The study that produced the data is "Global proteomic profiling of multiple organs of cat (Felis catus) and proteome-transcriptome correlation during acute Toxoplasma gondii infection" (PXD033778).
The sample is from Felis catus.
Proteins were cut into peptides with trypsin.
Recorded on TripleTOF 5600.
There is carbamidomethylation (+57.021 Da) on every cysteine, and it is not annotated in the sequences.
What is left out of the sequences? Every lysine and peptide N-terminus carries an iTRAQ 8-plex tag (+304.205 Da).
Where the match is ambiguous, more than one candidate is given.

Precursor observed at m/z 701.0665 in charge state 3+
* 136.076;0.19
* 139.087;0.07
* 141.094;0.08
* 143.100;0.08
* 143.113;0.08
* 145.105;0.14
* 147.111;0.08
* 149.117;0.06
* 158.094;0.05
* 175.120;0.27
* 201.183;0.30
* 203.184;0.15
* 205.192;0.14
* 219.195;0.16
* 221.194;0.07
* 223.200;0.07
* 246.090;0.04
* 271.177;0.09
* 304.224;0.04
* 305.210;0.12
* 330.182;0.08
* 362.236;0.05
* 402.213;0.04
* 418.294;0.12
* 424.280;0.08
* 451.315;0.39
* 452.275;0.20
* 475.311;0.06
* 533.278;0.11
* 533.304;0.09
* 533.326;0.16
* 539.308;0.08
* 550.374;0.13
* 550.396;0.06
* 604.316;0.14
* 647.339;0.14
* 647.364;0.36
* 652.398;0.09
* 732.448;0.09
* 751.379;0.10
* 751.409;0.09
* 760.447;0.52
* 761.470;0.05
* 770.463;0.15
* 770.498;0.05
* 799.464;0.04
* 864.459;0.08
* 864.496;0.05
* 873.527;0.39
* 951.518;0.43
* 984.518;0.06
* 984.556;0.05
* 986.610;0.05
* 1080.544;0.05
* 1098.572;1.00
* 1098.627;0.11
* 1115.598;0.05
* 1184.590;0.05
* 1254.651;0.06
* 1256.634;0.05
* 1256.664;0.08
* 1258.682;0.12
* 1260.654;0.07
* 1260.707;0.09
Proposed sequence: LDNLLLDTEGYVK [0.99]
Formula: C81[13C]14H157N21[15N]2O29; Mass error: -7.2 ppm; Source protein: protein kinase C (PKN1, A0ABI8ARP6); Location: 865-877; Precursor neutral mass: 2100.178 Da
Matched peaks:
- y7-NH3, 1098.572
- b4, 760.447
- b5, 873.527
- y1, 451.315
- b3, 647.364
- imm(Y), 136.076
- b2, 533.326
- y4, 770.463
- b1, 418.294
- whole tag, 305.210
- a4, 732.448
- y2, 550.396
- b6, 986.610
- y7, 1115.598